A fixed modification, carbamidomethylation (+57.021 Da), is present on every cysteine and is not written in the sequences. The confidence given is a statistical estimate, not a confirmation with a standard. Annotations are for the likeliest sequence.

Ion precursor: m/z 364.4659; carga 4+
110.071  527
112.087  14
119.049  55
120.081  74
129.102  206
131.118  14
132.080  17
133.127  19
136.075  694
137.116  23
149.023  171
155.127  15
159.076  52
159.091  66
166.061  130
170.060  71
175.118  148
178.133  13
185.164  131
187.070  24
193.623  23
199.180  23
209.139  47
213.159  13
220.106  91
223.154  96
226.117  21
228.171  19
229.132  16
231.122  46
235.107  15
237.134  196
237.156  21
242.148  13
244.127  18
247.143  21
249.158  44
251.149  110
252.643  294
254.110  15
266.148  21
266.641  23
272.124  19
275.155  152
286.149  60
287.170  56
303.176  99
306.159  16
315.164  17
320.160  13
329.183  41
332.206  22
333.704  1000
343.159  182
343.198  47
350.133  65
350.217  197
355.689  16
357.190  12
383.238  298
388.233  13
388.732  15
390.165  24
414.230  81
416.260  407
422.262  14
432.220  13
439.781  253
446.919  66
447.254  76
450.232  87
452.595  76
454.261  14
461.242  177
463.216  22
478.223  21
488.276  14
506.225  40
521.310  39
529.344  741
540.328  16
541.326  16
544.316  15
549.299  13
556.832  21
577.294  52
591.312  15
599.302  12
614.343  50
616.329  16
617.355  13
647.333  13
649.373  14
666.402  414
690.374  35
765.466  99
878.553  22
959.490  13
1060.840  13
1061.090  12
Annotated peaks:
y1 +R	175.12
y2 +Q	303.18
y3 +I	416.26
y4 +L	529.34
y5 +H	666.40
y5++	333.70
y6 +V	765.47
y6++	383.24
y7 +L	878.55
y7++	439.78
y8++ +Y	521.31
y9++ +A	556.83
y10++ +D	614.34
y11+++ +K	452.60
b2 +VK	228.17
b3 +D	343.20
b4 +A	414.23
b5 +Y	577.29
b6 +L	690.37
y2-NH3	286.15
y5-NH3	649.37
a5	549.30
int. DA-CO	159.08
int. LV-CO	185.16
int. DA	187.07
int. VH-CO	209.14
int. LV	213.16
int. HL-CO	223.15
int. AY	235.11
int. VH	237.13
int. IQ	242.15
int. KD	244.13
int. HL	251.15
int. KDA	315.16
int. DAY	350.13
int. LVH	350.22
int. DAYL	463.22
imm H	110.07
imm R-NH3	112.09
imm Y	136.08
Leading candidate: VKDAYLVHLIQR - 99%
PTMs: none | Formula: C67H111N19O17 | Precursor mass error: -4.1 ppm | Share of listed intensity explained: 69% | Bond coverage: 11 of 11 | Observed mass: 1453.834 Da | Order not shown by the fragments: none

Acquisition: The sample under study is from Homo sapiens. Recorded for this sample: extract: whole proteome; method: triplex SILAC (light/medium/heavy), basic reversed-phase fractionation, Q Exactive; silac mix: light lenalidomide 1 uM, medium lenalidomide 10 uM, heavy DMSO; fraction: 17. enzyme=trypsin. Which fragmentation method? HCD.